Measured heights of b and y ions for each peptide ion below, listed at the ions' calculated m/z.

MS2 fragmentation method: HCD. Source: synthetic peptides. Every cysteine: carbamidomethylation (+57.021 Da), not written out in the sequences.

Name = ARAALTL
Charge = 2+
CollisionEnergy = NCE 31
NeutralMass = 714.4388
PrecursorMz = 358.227
mass/charge | RelativeIntensity | annotation
:-: | :-: | :-:
483.304 | 1.00 | b5
370.220 | 0.69 | b4
132.102 | 0.58 | y1
584.352 | 0.28 | b6
233.150 | 0.23 | y2
299.183 | 0.13 | b3
228.146 | 0.06 | b2
$$$$

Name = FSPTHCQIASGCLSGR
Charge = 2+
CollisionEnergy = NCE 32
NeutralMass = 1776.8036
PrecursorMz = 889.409
mass/charge | RelativeIntensity | annotation
:-: | :-: | :-:
772.359 | 1.00 | y14^2
1208.551 | 0.57 | y11
673.309 | 0.48 | y12^2
807.378 | 0.45 | y8
1048.520 | 0.29 | y10
815.875 | 0.26 | y15^2
920.462 | 0.21 | y9
736.341 | 0.14 | y7
1345.610 | 0.14 | y12
570.267 | 0.10 | b5
723.832 | 0.10 | y13^2
649.309 | 0.09 | y6
175.119 | 0.04 | y1
319.172 | 0.04 | y3
858.356 | 0.04 | b7
971.440 | 0.04 | b8
1042.477 | 0.04 | b9
1446.658 | 0.04 | y13
232.140 | 0.03 | y2
730.298 | 0.03 | b6
1543.710 | 0.03 | y14
1346.562 | 0.02 | b12
$$$$

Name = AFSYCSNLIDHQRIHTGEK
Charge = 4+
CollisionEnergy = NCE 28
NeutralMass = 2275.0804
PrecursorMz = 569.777
mass/charge | RelativeIntensity | annotation
:-: | :-: | :-:
686.666 | 1.00 | y17^3
904.447 | 0.73 | y15^2
603.300 | 0.60 | y15^3
824.432 | 0.53 | y14^2
657.655 | 0.35 | y16^3
219.113 | 0.27 | b2
667.352 | 0.26 | y11^2
780.916 | 0.21 | y13^2
610.810 | 0.20 | y10^2
553.297 | 0.13 | y9^2
723.894 | 0.12 | y12^2
549.957 | 0.10 | y14^3
735.688 | 0.07 | y18^3
147.113 | 0.06 | y1
306.145 | 0.05 | b3
484.767 | 0.04 | y8^2
985.979 | 0.04 | y16^2
369.200 | 0.03 | y9^3
434.225 | 0.02 | y4
482.932 | 0.02 | y12^3
520.946 | 0.02 | y13^3
571.283 | 0.02 | y5
$$$$

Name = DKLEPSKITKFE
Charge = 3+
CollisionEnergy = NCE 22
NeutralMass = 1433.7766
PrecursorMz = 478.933
mass/charge | RelativeIntensity | annotation
:-: | :-: | :-:
596.335 | 1.00 | y10^2
475.271 | 0.81 | y8^2
486.256 | 0.28 | b4
637.356 | 0.24 | y5
524.271 | 0.21 | y4
244.129 | 0.16 | b2
319.181 | 0.13 | y5^2
539.793 | 0.13 | y9^2
644.369 | 0.12 | b11^2
670.341 | 0.11 | b6
148.060 | 0.10 | y1
798.436 | 0.10 | b7
295.129 | 0.09 | y2
456.263 | 0.09 | b8^2
570.835 | 0.09 | b10^2
383.229 | 0.07 | y6^2
357.213 | 0.06 | b3
949.535 | 0.05 | y8
423.224 | 0.04 | y3
399.721 | 0.03 | b7^2
583.309 | 0.02 | b5
765.451 | 0.02 | y6
292.158 | 0.01 | b5^2
506.787 | 0.01 | b9^2
852.483 | 0.01 | y7
$$$$

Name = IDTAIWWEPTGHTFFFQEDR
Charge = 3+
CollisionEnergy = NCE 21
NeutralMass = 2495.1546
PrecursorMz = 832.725
mass/charge | RelativeIntensity | annotation
:-: | :-: | :-:
991.945 | 1.00 | y15^2
898.905 | 0.53 | y14^2
401.203 | 0.29 | b4
1048.487 | 0.29 | y16^2
741.344 | 0.24 | y12^2
514.287 | 0.19 | b5
805.865 | 0.19 | y13^2
1134.529 | 0.13 | y18^2
700.366 | 0.12 | b6
229.118 | 0.10 | b2
1084.005 | 0.10 | y17^2
330.166 | 0.08 | b3
1192.043 | 0.06 | y19^2
886.446 | 0.04 | b7
1015.488 | 0.03 | b8
175.119 | 0.02 | y1
841.384 | 0.02 | y6
1089.500 | 0.02 | y8
290.146 | 0.01 | y2
694.315 | 0.01 | y5
988.452 | 0.01 | y7
1481.681 | 0.01 | y12
$$$$

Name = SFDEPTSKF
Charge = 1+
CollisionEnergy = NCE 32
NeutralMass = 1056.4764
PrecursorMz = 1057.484
mass/charge | RelativeIntensity | annotation
:-: | :-: | :-:
579.314 | 1.00 | y5
350.135 | 0.37 | b3
381.213 | 0.24 | y3
479.177 | 0.21 | b4
294.181 | 0.19 | y2
708.356 | 0.15 | y6
235.108 | 0.11 | b2
482.261 | 0.08 | y4
764.310 | 0.07 | b7
823.383 | 0.07 | y7
576.230 | 0.06 | b5
677.278 | 0.06 | b6
892.405 | 0.04 | b8
$$$$

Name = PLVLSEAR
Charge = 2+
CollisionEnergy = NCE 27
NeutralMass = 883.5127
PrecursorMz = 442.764
mass/charge | RelativeIntensity | annotation
:-: | :-: | :-:
674.383 | 1.00 | y6
211.144 | 0.55 | b2
575.315 | 0.53 | y5
787.467 | 0.32 | y7
462.231 | 0.24 | y4
310.213 | 0.20 | b3
246.156 | 0.11 | y2
423.297 | 0.03 | b4
175.119 | 0.02 | y1
375.199 | 0.02 | y3
$$$$

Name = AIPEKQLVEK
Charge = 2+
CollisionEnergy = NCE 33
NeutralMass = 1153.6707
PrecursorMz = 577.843
mass/charge | RelativeIntensity | annotation
:-: | :-: | :-:
485.782 | 1.00 | y8^2
970.557 | 0.38 | y8
744.461 | 0.18 | y6
873.504 | 0.14 | y7
147.113 | 0.13 | y1
616.366 | 0.08 | y5
185.128 | 0.07 | b2
276.155 | 0.07 | y2
488.308 | 0.06 | y4
375.224 | 0.03 | y3
437.256 | 0.02 | y7^2
372.734 | 0.01 | y6^2
542.324 | 0.01 | y9^2
$$$$

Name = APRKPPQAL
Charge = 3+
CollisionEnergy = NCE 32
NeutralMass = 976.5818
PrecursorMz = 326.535
mass/charge | RelativeIntensity | annotation
:-: | :-: | :-:
132.102 | 1.00 | y1
275.677 | 0.94 | b5^2
453.293 | 0.63 | b4
324.203 | 0.50 | b6^2
331.198 | 0.50 | y3
325.198 | 0.48 | b3
388.232 | 0.38 | b7^2
550.346 | 0.33 | b5
203.139 | 0.21 | y2
169.097 | 0.15 | b2
423.751 | 0.08 | b8^2
647.399 | 0.08 | b6
775.457 | 0.08 | b7
227.150 | 0.06 | b4^2
453.780 | 0.06 | y8^2
$$$$